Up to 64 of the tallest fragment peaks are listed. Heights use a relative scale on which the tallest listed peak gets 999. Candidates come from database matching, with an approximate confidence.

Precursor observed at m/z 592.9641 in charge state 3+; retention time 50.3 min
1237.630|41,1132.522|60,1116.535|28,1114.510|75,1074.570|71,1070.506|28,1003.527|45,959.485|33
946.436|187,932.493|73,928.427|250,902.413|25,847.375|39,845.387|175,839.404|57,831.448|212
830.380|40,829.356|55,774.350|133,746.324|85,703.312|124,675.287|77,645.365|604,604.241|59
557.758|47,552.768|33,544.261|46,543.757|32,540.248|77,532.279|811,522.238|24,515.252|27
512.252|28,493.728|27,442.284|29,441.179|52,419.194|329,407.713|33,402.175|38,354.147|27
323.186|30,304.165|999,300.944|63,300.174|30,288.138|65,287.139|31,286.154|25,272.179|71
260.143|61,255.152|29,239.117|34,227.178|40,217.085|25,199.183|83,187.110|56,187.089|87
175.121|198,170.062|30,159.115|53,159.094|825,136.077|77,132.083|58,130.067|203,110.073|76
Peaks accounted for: 175.121 is y1 +R, 304.165 is y2 +E, 419.194 is y3 +D, 532.279 is y4 +L, 645.365 is y5 +L, 323.186 is y5²⁺, 831.448 is y6 +W, 932.493 is y7 +T, 1003.527 is y8 +A, 1074.570 is y9 +A, 1237.630 is y10 +Y, 839.404 is y14²⁺, 187.110 is b2 +VS, 540.248 is b5 +DTH, 703.312 is b6 +Y, 774.350 is b7 +A, 845.387 is b8 +A, 946.436 is b9 +T, 1132.522 is b10 +W, 286.154 is y2-H2O, 287.139 is y2-NH3, 515.252 is y4-NH3, 407.713 is y6-NH3²⁺, 522.238 is b5-H2O, 928.427 is b9-H2O, 1114.510 is b10-H2O, 557.758 is b10-H2O²⁺, 159.115 is a2, 512.252 is a5, 199.183 is internal-LL-CO, 217.085 is internal-DT, 227.178 is internal-LL, 239.117 is internal-TH, 260.143 is internal-TW-CO, 272.179 is internal-WL-CO, 288.138 is internal-TW, 300.174 is internal-WL, 354.147 is internal-DTH, 441.179 is internal-SDTH, 110.073 is H immonium, 136.077 is Y immonium, 159.094 is W immonium
Putative peptide: VSDTHYAATWLLDER (prob. 0.99)
Chemical formula: C79H117N21O26; Theoretical neutral mass: 1775.8479 Da; Precursor mass error: +12.7 ppm; Matched intensity: 85%; Backbone bonds with an ion: 12 of 14; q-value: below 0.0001; Order taken from the database: D3-H5

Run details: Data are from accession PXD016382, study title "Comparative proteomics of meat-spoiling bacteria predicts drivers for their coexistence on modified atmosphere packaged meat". The protease used was trypsin. Spectra were acquired by HCD fragmentation; the instrument was Q Exactive HF-X.